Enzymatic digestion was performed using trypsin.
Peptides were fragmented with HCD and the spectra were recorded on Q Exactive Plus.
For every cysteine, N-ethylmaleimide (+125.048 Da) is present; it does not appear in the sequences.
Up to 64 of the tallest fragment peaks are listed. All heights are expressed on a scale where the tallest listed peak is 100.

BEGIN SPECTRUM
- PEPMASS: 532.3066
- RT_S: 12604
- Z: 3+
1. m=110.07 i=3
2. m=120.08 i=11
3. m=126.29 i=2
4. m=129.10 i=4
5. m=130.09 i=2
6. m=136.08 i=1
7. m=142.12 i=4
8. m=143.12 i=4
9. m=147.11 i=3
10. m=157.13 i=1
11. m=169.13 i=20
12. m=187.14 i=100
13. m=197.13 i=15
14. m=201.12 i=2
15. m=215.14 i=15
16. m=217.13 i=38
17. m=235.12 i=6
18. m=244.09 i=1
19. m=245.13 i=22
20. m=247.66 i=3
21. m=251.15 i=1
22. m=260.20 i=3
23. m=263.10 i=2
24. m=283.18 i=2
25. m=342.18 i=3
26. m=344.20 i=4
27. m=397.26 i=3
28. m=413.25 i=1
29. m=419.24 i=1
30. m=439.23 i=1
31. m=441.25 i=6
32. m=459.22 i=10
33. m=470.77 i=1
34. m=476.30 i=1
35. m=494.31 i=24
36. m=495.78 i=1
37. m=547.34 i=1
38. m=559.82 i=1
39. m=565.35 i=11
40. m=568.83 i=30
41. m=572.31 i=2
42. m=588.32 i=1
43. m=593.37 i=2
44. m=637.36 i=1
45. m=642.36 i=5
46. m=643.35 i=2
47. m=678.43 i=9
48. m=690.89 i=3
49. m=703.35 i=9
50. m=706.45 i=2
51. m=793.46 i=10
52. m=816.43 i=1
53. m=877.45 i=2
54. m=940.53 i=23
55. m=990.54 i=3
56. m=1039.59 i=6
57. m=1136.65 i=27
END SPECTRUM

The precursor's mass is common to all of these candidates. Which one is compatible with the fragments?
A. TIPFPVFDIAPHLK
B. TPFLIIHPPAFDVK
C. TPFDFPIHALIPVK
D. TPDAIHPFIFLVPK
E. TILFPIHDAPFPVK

Answer: A (TIPFPVFDIAPHLK).

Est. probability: 99%
Matched peaks:
* 147.11 = y1+
* 260.20 = y2+
* 397.26 = y3+
* 494.31 = y4+
* 247.66 = y4++
* 565.35 = y5+
* 283.18 = y5++
* 678.43 = y6+
* 793.46 = y7+
* 940.53 = y8+
* 470.77 = y8++
* 1039.59 = y9+
* 1136.65 = y10+
* 568.83 = y10++
* 642.36 = y11++
* 690.89 = y12++
* 215.14 = b2+
* 129.10 = y1-H2O+
* 130.09 = y1-NH3+
* 476.30 = y4-H2O+
* 559.82 = y10-H2O++
* 197.13 = b2-H2O+
* 441.25 = b4-H2O+
* 637.36 = b6-H2O+
* 187.14 = a2+
* 217.13 = internal PF-CO
* 235.12 = internal PH
* 245.13 = internal PF
* 251.15 = internal HL
* 263.10 = internal FD
* 342.18 = internal PFP
* 344.20 = internal FPV
* 419.24 = internal IAPH
* 459.22 = internal PVFD
* 572.31 = internal PVFDI
* 588.32 = internal PFPVF
* 643.35 = internal PVFDIA
* 703.35 = internal PFPVFD
* 110.07 = imm(H)
* 120.08 = imm(F)